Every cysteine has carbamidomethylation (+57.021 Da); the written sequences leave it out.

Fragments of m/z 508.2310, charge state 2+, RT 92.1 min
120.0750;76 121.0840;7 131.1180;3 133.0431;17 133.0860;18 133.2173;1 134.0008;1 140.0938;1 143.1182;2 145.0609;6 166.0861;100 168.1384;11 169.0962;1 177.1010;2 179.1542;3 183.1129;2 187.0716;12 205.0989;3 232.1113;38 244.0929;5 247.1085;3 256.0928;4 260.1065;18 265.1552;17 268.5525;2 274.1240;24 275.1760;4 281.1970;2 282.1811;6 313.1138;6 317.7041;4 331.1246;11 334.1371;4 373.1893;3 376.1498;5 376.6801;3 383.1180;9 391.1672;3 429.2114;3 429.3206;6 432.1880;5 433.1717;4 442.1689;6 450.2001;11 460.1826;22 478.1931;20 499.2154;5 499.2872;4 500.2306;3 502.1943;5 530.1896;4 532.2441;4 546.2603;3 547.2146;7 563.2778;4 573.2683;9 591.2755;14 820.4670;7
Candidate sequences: {"SGEGFLCVF": "confident"}
Molecular formula: C46H66N10O14S
Error: -0.6 ppm
Share of listed intensity explained: 43%
Identified fragments: 166.0861 (y1), 460.1826 (b5-H2O), 478.1931 (b5), 265.1552 (y2), 133.0431 (Imm-C(cam)), 591.2755 (b6), 450.2001 (a5), 331.1246 (b4), 573.2683 (b6-H2O), 313.1138 (b4-H2O), 145.0609 (b2), 244.0929 (internal GEG), 563.2778 (a6), 334.1371 (internal EGF), 256.0928 (b3-H2O), 373.1893 (internal LCV)

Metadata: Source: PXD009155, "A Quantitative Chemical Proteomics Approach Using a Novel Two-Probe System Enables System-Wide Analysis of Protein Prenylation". The study covers Homo sapiens and Mus musculus. Proteolysis was carried out with trypsin. Instrument: Q Exactive.